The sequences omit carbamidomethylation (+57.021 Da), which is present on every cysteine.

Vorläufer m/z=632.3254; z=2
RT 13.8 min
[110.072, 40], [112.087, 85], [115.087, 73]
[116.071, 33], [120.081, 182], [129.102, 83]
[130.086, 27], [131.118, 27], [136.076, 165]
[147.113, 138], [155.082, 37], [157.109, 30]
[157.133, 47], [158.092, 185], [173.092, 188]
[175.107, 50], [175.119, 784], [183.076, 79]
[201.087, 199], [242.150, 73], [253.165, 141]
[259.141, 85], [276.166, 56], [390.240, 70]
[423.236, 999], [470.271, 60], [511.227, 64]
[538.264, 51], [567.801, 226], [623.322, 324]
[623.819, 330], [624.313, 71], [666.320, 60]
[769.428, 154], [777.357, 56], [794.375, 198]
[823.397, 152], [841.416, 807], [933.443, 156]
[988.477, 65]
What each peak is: y(1) 175.119 | y(2) 276.166 | y(3) 423.236 | y(4) 538.264 | y(5) 666.320 | y(6) 794.375 | y(9)++ 567.801 | b(2) 201.087 | b(4) 470.271 | b(7) 841.416 | b(8) 988.477 | y(1)-H2O 157.109 | y(1)-NH3 158.092 | y(2)-NH3 259.141 | y(6)-NH3 777.357 | y(7)-NH3 933.443 | b(2)-H2O 183.076 | b(7)-H2O 823.397 | a(2) 173.092 | p-H2O++ 623.322 | p-NH3++ 623.819 | immonium R-NH3 112.087 | immonium F 120.081
Potential peptides:
#1 EALRQQDFTR (very strong)
Modifications: none | Calculated mass: 1262.6367 Da | Mass error: -0.4 ppm | Bond coverage: 8 of 9 | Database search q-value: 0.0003 | Protein match: Periodic tryptophan protein 2 homolog (PWP2, Q15269) | Precursor neutral mass: 1262.636 Da | Stretches of unproven order: L3-R4

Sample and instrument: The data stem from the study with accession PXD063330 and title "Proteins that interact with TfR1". The biological material was derived from Homo sapiens. The sample: material: cell lysate immunoprecipitate; genotype: stable Flag-TfR1 expression; treatment: anti-Flag pull-down (bait Flag-TfR1); extract: anti-Flag immunoprecipitation, gel-excised tryptic digest. The digesting enzyme was trypsin. The measurements used Q Exactive as the mass spectrometer and HCD for fragmentation.